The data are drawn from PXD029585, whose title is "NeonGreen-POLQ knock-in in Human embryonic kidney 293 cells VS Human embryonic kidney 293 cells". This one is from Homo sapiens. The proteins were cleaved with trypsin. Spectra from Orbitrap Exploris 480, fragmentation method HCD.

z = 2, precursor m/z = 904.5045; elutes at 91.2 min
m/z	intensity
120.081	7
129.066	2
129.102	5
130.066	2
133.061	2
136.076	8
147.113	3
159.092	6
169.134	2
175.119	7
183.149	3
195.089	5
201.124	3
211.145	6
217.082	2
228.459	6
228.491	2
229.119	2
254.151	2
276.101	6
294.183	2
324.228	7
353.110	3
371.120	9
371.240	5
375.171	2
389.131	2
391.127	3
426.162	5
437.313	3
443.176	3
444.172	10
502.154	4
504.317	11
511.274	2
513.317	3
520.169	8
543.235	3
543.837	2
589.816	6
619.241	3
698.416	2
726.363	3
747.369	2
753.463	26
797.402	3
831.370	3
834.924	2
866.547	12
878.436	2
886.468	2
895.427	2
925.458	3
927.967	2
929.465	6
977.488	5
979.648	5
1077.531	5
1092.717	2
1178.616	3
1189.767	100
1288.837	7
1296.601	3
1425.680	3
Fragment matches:
- 175.12: y1+
- 183.15: int. PL-CO
- 211.15: int. PL
- 217.08: a2+
- 276.10: int. SGM
- 324.23: int. PLI
- 371.12: b4-H2O+
- 371.24: y3+
- 375.17: int. SGMV
- 389.13: b4+
- 391.13: int. DSGM
- 437.31: int. PLII
- 520.17: b5+
- 619.24: b6+
- 753.46: y7+
- 866.55: y8+
- 1092.72: y10+
- 1189.77: y11+
- 1288.84: y12+
Sequences that fit: {"EDSGMVPLIIPVSVPVR": "almost certain, 99%"}
Calculated monoisotopic mass: 1806.9914 Da
Mass error: +1.7 ppm
Explained intensity: 55%
Bonds covered: 8 of 16
Protein: Mitotic deacetylase-associated SANT domain protein (MIDEAS, Q6PJG2)
Residues: 518-534
Protein's organism: Homo sapiens
Measured neutral mass: 1806.994 Da